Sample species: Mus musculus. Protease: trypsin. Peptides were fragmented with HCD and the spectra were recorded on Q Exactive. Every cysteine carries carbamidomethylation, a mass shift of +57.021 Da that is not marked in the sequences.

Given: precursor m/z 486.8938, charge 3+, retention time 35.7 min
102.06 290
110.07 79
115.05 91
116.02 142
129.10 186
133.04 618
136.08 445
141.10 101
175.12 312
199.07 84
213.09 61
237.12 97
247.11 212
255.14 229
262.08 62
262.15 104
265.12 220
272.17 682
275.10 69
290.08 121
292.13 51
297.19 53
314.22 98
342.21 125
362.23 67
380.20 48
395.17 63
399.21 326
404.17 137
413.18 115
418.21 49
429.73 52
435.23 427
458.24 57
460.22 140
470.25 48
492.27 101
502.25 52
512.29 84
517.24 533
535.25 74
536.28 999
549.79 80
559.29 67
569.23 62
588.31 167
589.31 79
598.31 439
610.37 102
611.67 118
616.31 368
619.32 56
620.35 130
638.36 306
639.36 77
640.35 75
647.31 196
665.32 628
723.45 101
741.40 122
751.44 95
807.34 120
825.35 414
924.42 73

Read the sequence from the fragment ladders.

With m/z 486.8938 and charge 3+, the precursor has a neutral mass of 1457.660 Da.

Here is the y series, read from the C-terminus and starting from water plus a proton (19.018):
y1 175.12: +156.10 = R
y2 272.17: +97.05 = P
y3 435.23: +163.06 = Y
y4 536.28: +101.05 = T
y5 665.32: +129.04 = E
y6 825.35: +160.03 = C(+57.02)
y7 924.42: +99.07 = V
From the end of the y ladder to the whole peptide (MH+): 534.25 = a gap of unknown composition

That gives <gap 534.25>VCETYPR; these steps do not settle the rest.

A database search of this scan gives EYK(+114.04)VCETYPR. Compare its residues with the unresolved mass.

534.25 Da is EYK(+114.04), whose residues add up to 534.244.
Total: 1457.661 Da calculated, 1457.660 Da from the precursor.

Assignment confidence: 99%
Peak assignments:
a1	102.06
imm C(cam)	133.04
imm Y	136.08
y1	175.12
y2-NH3	255.14
int(CE-CO)	262.08
a2	265.12
y2	272.17
b2-H2O	275.10
int(CE)	290.08
int(K(+114.04)V-CO)	314.22
int(K(+114.04)V)	342.21
y6-H2O++	404.17
y6++	413.18
y3-NH3	418.21
y3	435.23
b3-H2O	517.24
b3	535.25
y4	536.28
b4-H2O	616.31
y5-H2O	647.31
y5	665.32
y6-H2O	807.34
y6	825.35
y7	924.42